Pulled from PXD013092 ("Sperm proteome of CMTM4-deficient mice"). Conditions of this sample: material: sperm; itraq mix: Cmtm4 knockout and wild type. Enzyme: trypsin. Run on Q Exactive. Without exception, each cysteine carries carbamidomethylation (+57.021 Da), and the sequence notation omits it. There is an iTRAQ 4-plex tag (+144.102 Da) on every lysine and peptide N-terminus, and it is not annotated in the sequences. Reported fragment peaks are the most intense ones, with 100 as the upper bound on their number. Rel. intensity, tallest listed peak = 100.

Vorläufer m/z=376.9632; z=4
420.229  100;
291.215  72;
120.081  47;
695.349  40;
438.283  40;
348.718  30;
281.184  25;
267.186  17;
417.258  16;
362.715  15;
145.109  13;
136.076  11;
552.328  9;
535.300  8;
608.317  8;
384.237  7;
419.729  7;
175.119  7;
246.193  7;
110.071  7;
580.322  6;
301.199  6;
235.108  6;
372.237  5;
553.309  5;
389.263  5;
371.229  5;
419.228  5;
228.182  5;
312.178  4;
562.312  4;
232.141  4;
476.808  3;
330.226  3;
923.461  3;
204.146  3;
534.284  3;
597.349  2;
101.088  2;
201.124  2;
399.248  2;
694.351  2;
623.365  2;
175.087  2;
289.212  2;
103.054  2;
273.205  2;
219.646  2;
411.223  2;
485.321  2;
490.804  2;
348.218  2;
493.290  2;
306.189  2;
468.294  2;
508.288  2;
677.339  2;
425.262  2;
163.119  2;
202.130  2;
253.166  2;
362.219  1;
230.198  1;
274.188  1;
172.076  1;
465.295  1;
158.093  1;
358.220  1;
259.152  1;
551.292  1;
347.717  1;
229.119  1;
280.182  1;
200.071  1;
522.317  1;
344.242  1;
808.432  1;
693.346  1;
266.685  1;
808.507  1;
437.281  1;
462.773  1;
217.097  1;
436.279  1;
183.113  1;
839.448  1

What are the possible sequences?
SGKYDLDFK
Confidence in the match: very strong
Runners-up: none

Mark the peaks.
420.229: b5++
291.215: y1
120.081: F immonium
438.283: y2
281.184: b3++
362.715: b4++
145.109: cleaved tag
136.076: Y immonium
535.300: y3-H2O
608.317: internal-GKYD
553.309: y3
232.141: b1
330.226: internal-GK
204.146: a1
534.284: b7++
201.124: internal-DL-CO
273.205: y1-H2O
219.646: y2++
411.223: b5-H2O++
493.290: internal-GKY
274.188: y1-NH3
551.292: internal-KYD
229.119: internal-DL
839.448: b5

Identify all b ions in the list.
b1, b3, b4, b5 and b7.

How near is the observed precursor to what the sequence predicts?
The error is -4.1 ppm relative to the theoretical m/z of 376.9647.

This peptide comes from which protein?
Alpha-enolase (Eno1, P17182), residues 254 to 262.